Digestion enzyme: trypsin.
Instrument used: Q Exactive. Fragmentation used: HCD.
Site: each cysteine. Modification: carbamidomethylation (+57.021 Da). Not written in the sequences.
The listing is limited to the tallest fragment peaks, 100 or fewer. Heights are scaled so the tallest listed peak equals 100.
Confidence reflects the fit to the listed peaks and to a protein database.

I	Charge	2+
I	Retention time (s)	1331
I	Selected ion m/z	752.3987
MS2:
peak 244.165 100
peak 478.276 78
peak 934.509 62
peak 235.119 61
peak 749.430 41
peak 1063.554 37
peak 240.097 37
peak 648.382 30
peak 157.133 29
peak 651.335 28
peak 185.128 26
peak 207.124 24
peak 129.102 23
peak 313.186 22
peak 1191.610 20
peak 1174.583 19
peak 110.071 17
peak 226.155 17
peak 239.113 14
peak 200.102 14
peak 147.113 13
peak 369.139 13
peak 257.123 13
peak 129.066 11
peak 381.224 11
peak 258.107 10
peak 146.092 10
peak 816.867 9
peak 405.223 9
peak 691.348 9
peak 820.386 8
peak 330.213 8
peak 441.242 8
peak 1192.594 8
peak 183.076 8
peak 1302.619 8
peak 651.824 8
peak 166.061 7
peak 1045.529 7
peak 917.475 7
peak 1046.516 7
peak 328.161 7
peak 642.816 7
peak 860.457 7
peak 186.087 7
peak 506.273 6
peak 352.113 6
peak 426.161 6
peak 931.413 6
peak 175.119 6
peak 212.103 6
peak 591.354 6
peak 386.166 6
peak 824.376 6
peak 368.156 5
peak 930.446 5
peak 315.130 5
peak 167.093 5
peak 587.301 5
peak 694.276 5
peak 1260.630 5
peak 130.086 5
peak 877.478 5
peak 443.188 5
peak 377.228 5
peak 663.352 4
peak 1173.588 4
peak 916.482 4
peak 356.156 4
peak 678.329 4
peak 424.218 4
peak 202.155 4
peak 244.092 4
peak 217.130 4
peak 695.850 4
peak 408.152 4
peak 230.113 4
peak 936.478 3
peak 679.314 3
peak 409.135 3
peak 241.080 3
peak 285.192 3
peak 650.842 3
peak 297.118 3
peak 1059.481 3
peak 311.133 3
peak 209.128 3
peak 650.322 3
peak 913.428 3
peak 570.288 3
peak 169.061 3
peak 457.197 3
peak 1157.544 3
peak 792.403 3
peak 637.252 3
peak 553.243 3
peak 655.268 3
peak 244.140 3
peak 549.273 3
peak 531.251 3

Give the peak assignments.
y1 +K at 147.113, y2 +P at 244.165, y3 +H at 381.224, y4 +P at 478.276, y6 +GL at 648.382, y7 +T at 749.430, y9 +GQ at 934.509, y10 +E at 1063.554, y11 +Q at 1191.610, y13²⁺ +AQ at 695.850, b2 +LA at 185.128, b3 +Q at 313.186, b4 +Q at 441.242, b5 +E at 570.288, b9 at 913.428, b12 +LPH at 1260.630, y1-H2O at 129.102, y1-NH3 at 130.086, y2-H2O at 226.155, y8-NH3 at 860.457, y9-NH3 at 917.475, y10-NH3 at 1046.516, y11-H2O at 1173.588, y11-NH3 at 1174.583, y11-H2O²⁺ at 587.301, y12-H2O²⁺ at 651.335, y12-NH3²⁺ at 651.824, b4-NH3 at 424.218, a2 at 157.133, a3 at 285.192, int. GQ at 186.087, int. AQ at 200.102, int. PH-CO at 207.124, int. QT-H2O at 212.103, int. QT at 230.113, int. PH at 235.119, int. QE-H2O at 240.097, int. QQ at 257.123, int. QE at 258.107, int. QEG-H2O at 297.118, int. QEG at 315.130, int. AQQ at 328.161, int. QQE-H2O at 368.156, int. QQE at 386.166, int. GLPH at 405.223, int. QQEG at 443.188, H immonium at 110.071

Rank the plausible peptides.
LAQQEGQTGLPHPK - 99%

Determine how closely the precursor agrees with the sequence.
Referenced to the computed m/z of 752.3993, the error is -0.9 ppm.

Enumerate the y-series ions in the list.
y1, y2, y3, y4, y6, y7, y9, y10, y11 and y13.

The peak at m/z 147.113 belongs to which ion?
m/z 147.113: y1, the last residue (K), charge 1+.